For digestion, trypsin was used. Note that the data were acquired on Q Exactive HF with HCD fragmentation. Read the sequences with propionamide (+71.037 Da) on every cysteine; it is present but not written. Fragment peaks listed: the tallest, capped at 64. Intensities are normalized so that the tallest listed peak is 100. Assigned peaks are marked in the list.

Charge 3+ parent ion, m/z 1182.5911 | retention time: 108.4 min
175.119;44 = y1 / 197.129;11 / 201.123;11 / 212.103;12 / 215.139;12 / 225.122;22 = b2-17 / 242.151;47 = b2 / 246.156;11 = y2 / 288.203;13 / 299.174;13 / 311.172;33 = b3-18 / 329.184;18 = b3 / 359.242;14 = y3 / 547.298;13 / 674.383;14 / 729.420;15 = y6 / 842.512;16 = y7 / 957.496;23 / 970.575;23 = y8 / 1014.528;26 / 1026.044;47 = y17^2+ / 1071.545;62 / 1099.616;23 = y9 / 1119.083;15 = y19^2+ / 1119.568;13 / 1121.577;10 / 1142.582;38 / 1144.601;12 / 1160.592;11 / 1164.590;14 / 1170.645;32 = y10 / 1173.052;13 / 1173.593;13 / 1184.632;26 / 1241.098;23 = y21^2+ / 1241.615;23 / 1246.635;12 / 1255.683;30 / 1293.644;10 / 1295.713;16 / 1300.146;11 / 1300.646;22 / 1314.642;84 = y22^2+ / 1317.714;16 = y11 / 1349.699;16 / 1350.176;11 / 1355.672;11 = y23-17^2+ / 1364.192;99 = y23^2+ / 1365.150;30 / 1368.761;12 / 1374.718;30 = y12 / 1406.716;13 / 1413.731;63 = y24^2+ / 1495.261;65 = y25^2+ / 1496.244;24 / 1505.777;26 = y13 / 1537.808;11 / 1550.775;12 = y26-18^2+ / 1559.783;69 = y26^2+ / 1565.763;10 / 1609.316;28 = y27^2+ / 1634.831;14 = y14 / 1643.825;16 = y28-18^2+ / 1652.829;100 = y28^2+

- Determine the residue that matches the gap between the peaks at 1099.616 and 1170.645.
  Spacing 71.029 -> alanine (A), residue mass 71.037.

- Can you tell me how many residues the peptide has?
  30 residues in total.

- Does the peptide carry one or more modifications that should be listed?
  The answer is no.

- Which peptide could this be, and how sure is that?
  LQSVEYVVFDEADRLFEMGFAEQLQEIIAR (0.99)

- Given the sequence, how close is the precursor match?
  m/z (calc) = 1182.5922; error = -0.9 ppm.

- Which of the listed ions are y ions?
  y1, y2, y3, y6, y7, y8, y9, y10, y11, y12, y13, y14, y17, y19, y21, y22, y23, y24, y25, y26, y27 and y28.